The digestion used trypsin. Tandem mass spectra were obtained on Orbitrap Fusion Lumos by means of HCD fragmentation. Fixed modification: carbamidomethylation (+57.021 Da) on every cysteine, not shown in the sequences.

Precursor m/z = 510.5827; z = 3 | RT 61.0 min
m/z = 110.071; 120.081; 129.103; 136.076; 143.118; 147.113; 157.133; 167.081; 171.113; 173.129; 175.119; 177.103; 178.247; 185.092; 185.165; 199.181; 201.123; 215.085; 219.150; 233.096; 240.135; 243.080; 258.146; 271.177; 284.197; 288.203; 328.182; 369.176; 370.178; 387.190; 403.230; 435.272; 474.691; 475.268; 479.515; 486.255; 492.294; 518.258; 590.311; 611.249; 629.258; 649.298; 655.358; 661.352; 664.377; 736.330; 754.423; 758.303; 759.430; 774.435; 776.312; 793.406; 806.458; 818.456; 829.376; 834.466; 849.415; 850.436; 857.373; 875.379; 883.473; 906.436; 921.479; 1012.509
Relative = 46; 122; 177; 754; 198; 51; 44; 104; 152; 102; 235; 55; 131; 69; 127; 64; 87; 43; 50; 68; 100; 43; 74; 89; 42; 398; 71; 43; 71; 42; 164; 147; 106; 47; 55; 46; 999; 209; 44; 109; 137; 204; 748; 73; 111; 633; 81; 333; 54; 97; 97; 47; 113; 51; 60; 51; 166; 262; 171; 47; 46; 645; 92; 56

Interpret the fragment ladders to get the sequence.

Given a precursor m/z of 510.5827 and a charge of 3+, the neutral mass equals 1528.726 Da.

y ladder, read from the C-terminal end, beginning with water plus a proton (19.018):
y1 175.119: +156.101 = R
y2 288.203: +113.084 = L/I
y3 435.272: +147.069 = F
y4 492.294: +57.022 = G
y5 655.358: +163.064 = Y
y6 754.423: +99.065 = V
y7 883.473: +129.050 = E
y8 1012.509: +129.036 = E
From the last y ion to the whole peptide (MH+): 517.22 = an unread stretch

b series, N-terminal end first, starting from the mass of a proton (1.007):
b ion 776.312: +775.305 = an unread stretch
b ion 875.379: +99.067 = V

So far the sequence reads (517.22 Da)EEVYGFLR, with masses in place of the unread parts. L = Leu or Ile.

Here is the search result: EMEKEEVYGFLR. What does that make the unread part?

517.22 Da is EMEK, whose residues add up to 517.221.
The whole peptide comes to 1528.723 Da, against 1528.726 measured.

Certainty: 99%
Fragment matches: 120.08: imm. F | 136.08: imm. Y | 175.12: y1 | 233.10: a2 | 240.14: internal EK-H2O | 243.08: b2-H2O | 258.15: internal EK | 271.18: y2-NH3 | 288.20: y2 | 328.18: y5 2+ | 369.18: internal EKE-H2O | 387.19: internal EKE | 435.27: y3 | 475.27: y4-NH3 | 486.26: internal KEEV | 492.29: y4 | 629.26: b5-H2O | 655.36: y5 | 754.42: y6 | 758.30: b6-H2O | 776.31: b6 | 857.37: b7-H2O | 875.38: b7 | 883.47: y7 | 1012.51: y8
Looks chimeric with: IGLSMDDLR [z=2] - 171.11: b2 | 284.20: b3 | 403.23: y3 | 518.26: y4 | 649.30: y5 | 736.33: y6 | 849.42: y7 | 906.44: y8